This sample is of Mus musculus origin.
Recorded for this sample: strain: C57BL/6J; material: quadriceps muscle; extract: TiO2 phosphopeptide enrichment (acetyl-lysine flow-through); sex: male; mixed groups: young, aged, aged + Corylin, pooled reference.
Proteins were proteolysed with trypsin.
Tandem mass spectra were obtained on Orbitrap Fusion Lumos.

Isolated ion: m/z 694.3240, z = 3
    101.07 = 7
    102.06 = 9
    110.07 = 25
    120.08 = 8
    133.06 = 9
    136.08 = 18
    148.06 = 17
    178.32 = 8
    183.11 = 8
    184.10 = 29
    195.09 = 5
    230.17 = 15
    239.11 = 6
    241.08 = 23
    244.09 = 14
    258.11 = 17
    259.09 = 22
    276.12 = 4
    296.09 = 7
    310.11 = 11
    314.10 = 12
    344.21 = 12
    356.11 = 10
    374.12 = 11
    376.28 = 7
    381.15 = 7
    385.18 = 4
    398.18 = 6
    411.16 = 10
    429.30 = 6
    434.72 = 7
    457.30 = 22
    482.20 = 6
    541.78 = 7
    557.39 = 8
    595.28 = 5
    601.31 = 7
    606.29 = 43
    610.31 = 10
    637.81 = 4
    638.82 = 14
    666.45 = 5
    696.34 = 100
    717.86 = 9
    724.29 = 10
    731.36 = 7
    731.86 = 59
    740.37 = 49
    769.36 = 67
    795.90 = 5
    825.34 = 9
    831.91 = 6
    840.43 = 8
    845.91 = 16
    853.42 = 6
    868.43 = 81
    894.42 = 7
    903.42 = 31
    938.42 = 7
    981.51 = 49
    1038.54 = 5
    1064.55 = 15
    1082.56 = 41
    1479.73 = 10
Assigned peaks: {"y1+ +E": 148.06, "y2+ +Q": 276.12, "b1+ +[TMT6plex]-N": 344.21, "b2+ +I": 457.30, "b3+ +C[Methylthio]": 606.29, "b4+ +Y": 769.36, "b5+ +V": 868.43, "b6+ +I": 981.51, "b7+ +T": 1082.56, "b8++ +H": 610.31, "b9++ +G": 638.82, "b10++ +D": 696.34, "b11++ +A": 731.86, "b12++ +K[Succinyl]": 845.91, "b13++ +D": 903.42, "y2-H2O+": 258.11, "y2-NH3+": 259.09, "y3-NH3+": 374.12, "b7-H2O+": 1064.55, "b8-H2O++": 601.31, "b13-H2O++": 894.42, "a2+": 429.30, "a5+": 840.43, "int. HG": 195.09, "int. TH": 239.11, "int. DQ": 244.09, "int. HGD": 310.11, "int. HGDA": 381.15, "int. THGD": 411.16, "imm. Q": 101.07, "imm. E": 102.06, "imm. H": 110.07, "imm. Y": 136.08, "tag ion": 230.17}
Possible peptides: {"[TMT6plex]-NIC[Methylthio]YVITHGDAK[Succinyl]DQE": 0.90}
Chemical formula: C85[13C]4H138N21[15N]O31S2 | Theoretical neutral mass: 2079.9444 Da | Error: +2.8 ppm | Share of listed intensity explained: 73% | Bonds covered: 14 of 14 | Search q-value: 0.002 | Measured neutral mass: 2079.950 Da